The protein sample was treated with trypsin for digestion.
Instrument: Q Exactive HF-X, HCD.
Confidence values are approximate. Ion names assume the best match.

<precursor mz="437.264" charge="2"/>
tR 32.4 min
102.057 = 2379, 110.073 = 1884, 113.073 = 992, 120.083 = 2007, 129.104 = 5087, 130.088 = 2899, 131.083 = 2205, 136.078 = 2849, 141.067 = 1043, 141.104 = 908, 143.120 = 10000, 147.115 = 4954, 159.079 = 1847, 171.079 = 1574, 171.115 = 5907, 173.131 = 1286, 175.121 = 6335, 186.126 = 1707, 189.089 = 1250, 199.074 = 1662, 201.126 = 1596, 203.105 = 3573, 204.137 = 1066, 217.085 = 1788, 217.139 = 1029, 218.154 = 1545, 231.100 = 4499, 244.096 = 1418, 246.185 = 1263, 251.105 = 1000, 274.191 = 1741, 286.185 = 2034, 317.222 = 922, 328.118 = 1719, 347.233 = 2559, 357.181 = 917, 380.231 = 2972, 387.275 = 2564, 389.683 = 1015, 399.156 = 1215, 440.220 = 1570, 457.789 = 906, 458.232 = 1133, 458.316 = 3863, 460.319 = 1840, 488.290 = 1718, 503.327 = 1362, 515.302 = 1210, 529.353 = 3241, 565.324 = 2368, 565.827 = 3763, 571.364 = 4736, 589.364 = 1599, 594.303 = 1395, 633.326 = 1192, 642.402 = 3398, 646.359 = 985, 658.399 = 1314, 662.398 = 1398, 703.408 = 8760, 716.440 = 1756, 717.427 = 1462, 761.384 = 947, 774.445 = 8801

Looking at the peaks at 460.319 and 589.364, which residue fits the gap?
The two peaks differ by 129.045; this matches glutamate (E), residue mass 129.043.

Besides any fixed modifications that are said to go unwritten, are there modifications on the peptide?
No.

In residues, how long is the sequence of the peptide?
It has 8 residues.

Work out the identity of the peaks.
102.057: Imm-E; 129.104: y1-H2O+; 130.088: y1-NH3+; 143.120: a2+; 147.115: y1+; 171.115: b2+; 246.185: y2+; 347.233: y3+; 357.181: int. NEL; 458.232: int. NELT; 460.319: y4+; 589.364: y5+; 703.408: y6+; 774.445: y7+

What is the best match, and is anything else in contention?
VANELTVK (90%)
Another precursor seems to contribute: ESEAALVR [z=2] - 175.121: y1+; 217.085: b2+; 274.191: y2+; 387.275: y3+; 458.316: y4+; 529.353: y5+; 658.399: y6+